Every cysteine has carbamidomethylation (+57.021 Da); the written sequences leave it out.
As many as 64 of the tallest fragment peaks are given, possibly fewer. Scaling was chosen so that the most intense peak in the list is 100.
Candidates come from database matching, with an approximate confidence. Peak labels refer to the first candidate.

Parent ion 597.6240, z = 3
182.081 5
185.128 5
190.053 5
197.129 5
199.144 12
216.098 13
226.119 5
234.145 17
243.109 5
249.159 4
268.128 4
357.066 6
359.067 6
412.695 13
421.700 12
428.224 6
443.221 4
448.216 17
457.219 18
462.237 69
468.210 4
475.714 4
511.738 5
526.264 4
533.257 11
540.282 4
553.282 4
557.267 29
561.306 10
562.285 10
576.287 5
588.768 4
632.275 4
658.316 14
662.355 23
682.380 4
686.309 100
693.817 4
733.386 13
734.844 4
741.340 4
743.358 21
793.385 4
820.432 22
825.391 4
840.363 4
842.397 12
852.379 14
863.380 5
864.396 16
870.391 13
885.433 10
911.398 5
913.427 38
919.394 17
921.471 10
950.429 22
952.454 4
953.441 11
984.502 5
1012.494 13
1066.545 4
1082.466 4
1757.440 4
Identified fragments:
m/z 234.145: y(2) +SK
m/z 462.237: y(4) +PM
m/z 561.306: y(5) +V
m/z 662.355: y(6) +T
m/z 733.386: y(7) +A
m/z 921.471: y(9) +TS
m/z 553.282: y(11)^2 +PS
m/z 428.224: b(4)
m/z 557.267: b(5) +E
m/z 686.309: b(6) +E
m/z 870.391: b(8) +PS
m/z 852.379: b(8)-H2O
m/z 658.316: a(6)
m/z 842.397: a(8)
m/z 197.129: int(VP)
Best hit: RAAEEEPSTSATVPMSK
Confidence: very strong
Precursor error: -0.8 ppm
Cleavages seen: 9 of 16
Taxon: Homo sapiens

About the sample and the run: Species of origin: Homo sapiens. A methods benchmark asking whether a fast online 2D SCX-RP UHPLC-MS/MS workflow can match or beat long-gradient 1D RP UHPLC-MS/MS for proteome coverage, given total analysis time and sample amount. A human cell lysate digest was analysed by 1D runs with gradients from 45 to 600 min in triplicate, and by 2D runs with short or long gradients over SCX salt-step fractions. Sample conditions: material: cell lysate tryptic digest; method: 1D RP UHPLC-MS/MS, 480 min gradient. Proteolysis was carried out with trypsin. Fragmentation: HCD.